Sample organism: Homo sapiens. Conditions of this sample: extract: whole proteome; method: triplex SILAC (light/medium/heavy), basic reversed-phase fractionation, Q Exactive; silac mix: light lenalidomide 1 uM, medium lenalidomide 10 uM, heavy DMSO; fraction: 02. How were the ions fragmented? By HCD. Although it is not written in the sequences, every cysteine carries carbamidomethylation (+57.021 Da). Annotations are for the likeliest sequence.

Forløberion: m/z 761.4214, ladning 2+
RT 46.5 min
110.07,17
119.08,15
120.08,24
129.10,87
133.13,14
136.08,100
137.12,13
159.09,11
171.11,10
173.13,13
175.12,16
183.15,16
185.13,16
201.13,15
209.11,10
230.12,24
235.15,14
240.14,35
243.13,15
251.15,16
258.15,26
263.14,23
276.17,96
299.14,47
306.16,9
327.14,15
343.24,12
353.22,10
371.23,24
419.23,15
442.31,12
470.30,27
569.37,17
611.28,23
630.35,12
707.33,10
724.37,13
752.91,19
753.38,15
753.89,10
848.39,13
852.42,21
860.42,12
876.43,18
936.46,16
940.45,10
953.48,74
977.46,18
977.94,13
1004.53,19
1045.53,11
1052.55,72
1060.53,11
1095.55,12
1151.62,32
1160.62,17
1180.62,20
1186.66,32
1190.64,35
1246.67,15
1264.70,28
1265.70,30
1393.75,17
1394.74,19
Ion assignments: [(175.12, "y1 +R"), (276.17, "y2 +T"), (611.28, "y5 +GYD"), (724.37, "y6 +L"), (852.42, "y7 +Q"), (953.48, "y8 +T"), (1052.55, "y9 +V"), (1151.62, "y10 +V"), (1264.70, "y11 +L"), (1393.75, "y12 +E"), (258.15, "b2 +KE"), (371.23, "b3 +L"), (470.30, "b4 +V"), (569.37, "b5 +V"), (1246.67, "b11"), (240.14, "b2-18"), (353.22, "b3-18"), (343.24, "a3"), (442.31, "a4"), (752.91, "prec-17^2+"), (171.11, "internal-LG"), (173.13, "internal-VT-28"), (201.13, "internal-VT"), (230.12, "internal-TQ"), (243.13, "internal-EL"), (136.08, "imm. Y"), (1265.70, "y11 isotope")]
Leading candidate: KELVVTQLGYDTR
Estimated confidence: 99%
Precursor error: +5.5 ppm
Explained intensity: 54%
From protein: ATP-dependent 6-phosphofructokinase, platelet type (PFKP, Q01813)
Protein positions: 289-301
Organism: Homo sapiens
Stretches of unproven order: G9-D11